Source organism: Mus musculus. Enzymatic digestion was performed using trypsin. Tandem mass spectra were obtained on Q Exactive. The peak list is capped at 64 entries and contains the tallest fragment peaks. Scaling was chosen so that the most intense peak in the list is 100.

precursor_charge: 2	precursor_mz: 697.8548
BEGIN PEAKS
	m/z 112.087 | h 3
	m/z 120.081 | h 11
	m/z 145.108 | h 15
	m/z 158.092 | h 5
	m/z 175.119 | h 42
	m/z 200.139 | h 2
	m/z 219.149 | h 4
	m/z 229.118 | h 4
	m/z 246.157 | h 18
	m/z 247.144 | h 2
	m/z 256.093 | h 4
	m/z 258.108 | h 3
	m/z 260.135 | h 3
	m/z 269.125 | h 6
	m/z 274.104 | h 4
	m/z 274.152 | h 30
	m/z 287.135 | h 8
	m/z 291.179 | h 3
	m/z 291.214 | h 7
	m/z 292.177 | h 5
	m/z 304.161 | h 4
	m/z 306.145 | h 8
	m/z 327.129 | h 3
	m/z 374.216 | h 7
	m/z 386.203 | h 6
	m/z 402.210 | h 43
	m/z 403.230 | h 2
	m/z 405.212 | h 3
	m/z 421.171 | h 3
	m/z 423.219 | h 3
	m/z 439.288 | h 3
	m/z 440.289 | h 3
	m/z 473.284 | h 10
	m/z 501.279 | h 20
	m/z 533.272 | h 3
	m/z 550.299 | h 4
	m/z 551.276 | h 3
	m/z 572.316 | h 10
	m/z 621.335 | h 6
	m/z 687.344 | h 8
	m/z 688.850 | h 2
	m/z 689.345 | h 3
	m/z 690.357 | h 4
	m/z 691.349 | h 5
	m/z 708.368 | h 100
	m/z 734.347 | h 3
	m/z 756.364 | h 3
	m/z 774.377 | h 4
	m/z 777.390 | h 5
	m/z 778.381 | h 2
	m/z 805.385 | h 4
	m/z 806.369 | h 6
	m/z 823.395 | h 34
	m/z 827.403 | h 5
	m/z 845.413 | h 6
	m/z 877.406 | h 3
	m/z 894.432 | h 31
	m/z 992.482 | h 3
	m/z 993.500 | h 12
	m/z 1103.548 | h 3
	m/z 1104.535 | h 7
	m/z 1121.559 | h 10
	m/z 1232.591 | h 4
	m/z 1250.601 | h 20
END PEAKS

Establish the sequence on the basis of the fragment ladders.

Precursor record: m/z 697.8548 | charge 2+ | neutral mass 1393.695 Da.

From the C-terminus, the y series, with water plus one proton (19.018) as its origin:
y1 175.119: +156.101 = R
y2 304.161: +129.042 = E
y3 403.230: +99.069 = V
y4 550.299: +147.069 = F
y5 621.335: +71.036 = A
y6 708.368: +87.033 = S
y7 823.395: +115.027 = tentatively D
y8 894.432: +71.037 = A
y9 993.500: +99.068 = V
y10 1121.559: +128.059 = Q
From the last y ion to the intact peptide (MH+): 273.14 = E with the terminal +144.10

b fragments, read from the N-terminus, starting with one proton (1.007):
b1 274.152: +273.145 = E with the terminal +144.10
b2 402.210: +128.058 = Q
b3 501.279: +99.069 = V
b4 572.316: +71.037 = A
b5 687.344: +115.028 = tentatively D
b6 774.377: +87.033 = S
b7 845.413: +71.036 = A
b8 992.482: +147.069 = F
Beyond the last b ion, up to the whole peptide (MH+, less water): 384.21 = residues left unassigned

Reading, N- to C-terminus: [iTRAQ4plex]-EQVA<115.028>SAFVER (unresolved stretches are given as masses).

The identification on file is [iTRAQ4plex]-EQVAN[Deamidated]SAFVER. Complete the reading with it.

115.028 = N[Deamidated] (calculated 115.027)
Its calculated mass is 1393.696 Da, and the precursor gives 1393.695.

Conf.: 99%
Fragment annotation: imm R-NH3 (112.09), imm F (120.08), whole tag (145.11), y1-NH3 (158.09), y1 (175.12), int FV-CO (219.15), int VE (229.12), a1 (246.16), int FV (247.14), int AN[Deamidated]S-H2O (256.09), int AN[Deamidated]S (274.10), b1 (274.15), y2-NH3 (287.14), y2 (304.16), int SAF (306.15), a2 (374.22), y3-NH3 (386.20), b2 (402.21), y3 (403.23), int SAFV (405.21), int N[Deamidated]SAF (421.17), a3 (473.28), b3 (501.28), y4-NH3 (533.27), y4 (550.30), b4 (572.32), y5 (621.34), b5 (687.34), p-H2O++ (688.85), p-NH3++ (689.35), y6-H2O (690.36), y6 (708.37), b6-H2O (756.36), b6 (774.38), y7-H2O (805.39), y7-NH3 (806.37), y7 (823.40), b7-H2O (827.40), b7 (845.41), y8-NH3 (877.41), y8 (894.43), b8 (992.48), y9 (993.50), y10-H2O (1103.55), y10-NH3 (1104.54), y10 (1121.56)